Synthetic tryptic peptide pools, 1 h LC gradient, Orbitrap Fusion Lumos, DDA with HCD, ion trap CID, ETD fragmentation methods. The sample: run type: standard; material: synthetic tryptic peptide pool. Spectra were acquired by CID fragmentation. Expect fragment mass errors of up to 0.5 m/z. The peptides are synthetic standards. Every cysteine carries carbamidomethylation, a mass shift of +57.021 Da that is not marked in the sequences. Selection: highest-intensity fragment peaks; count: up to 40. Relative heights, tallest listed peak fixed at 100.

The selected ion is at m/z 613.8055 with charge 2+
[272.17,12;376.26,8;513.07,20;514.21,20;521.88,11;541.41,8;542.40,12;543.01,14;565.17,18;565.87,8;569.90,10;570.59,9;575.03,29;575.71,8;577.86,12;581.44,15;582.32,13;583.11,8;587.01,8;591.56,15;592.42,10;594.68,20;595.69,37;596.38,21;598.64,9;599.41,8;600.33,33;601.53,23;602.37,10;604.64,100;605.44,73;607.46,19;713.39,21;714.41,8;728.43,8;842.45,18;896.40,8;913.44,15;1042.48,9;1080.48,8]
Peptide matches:
1. PSEAEISHTQK (confidence 99%)
Molecular formula: C51H83N15O20
Theoretical neutral mass: 1225.5939 Da
Matched intensity: 35%
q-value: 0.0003
Peptide ends: one end was not made by the enzyme
Stretches of unproven order: P1-S2, S7-H8, T9-Q10
Interpreted peaks:
[272.17,12 [?];376.26,8 [y3];513.07,20 [?];514.21,20 [b5];521.88,11 [y9++];541.41,8 [?];542.40,12 [?];543.01,14 [?];565.17,18 [?];565.87,8 [?];569.90,10 [?];570.59,9 [?];575.03,29 [?];575.71,8 [?];577.86,12 [?];581.44,15 [?];582.32,13 [?];583.11,8 [?];587.01,8 [?];591.56,15 [?];592.42,10 [?];594.68,20 [?];595.69,37 [?];596.38,21 [?];598.64,9 [?];599.41,8 [?];600.33,33 [y5];601.53,23 [?];602.37,10 [?];604.64,100 [precursor-H2O++];605.44,73 [?];607.46,19 [?];713.39,21 [y6];714.41,8 [?];728.43,8 [?];842.45,18 [y7];896.40,8 [y8-NH3];913.44,15 [y8];1042.48,9 [y9];1080.48,8 [b10]]